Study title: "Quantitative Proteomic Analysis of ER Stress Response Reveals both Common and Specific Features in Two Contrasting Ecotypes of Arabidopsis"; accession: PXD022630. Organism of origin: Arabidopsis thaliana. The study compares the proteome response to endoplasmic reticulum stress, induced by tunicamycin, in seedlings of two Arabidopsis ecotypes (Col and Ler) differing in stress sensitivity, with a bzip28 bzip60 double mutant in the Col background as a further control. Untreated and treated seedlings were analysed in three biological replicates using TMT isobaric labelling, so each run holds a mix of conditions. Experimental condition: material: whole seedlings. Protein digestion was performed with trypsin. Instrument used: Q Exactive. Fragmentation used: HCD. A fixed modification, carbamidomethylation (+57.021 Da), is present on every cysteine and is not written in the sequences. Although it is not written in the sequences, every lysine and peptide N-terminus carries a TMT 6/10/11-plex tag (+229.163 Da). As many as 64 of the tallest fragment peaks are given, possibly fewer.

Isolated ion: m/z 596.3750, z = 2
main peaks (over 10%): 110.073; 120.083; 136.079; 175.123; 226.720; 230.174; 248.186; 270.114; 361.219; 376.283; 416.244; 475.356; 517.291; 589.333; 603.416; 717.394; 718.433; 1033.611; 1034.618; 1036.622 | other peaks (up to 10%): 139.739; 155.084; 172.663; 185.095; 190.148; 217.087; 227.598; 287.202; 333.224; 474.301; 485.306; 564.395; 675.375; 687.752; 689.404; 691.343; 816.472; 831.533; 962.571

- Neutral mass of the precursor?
  Taking the proton mass 1.00728 off the m/z and then multiplying by 2 gives 1190.735 Da.

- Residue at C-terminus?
  K, that is, lysine.

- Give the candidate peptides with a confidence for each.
  * MLDGAVK, probability 0.99

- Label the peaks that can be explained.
  - 230.174: intact tag
- 333.224: a1
- 361.219: b1
- 376.283: y1
- 474.301: b2
- 475.356: y2
- 589.333: b3
- 603.416: y4
- 689.404: a5
- 717.394: b5
- 718.433: y5
- 816.472: b6
- 831.533: y6

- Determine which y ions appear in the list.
  y1, y2, y4, y5 and y6.

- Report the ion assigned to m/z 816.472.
  For m/z 816.472, the assignment is b6: the first 6 residues (MLDGAV), charge 1+.

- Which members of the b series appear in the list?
  b1, b2, b3, b5 and b6.

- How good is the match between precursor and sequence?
  Computed m/z 596.3622, giving +21.4 ppm error.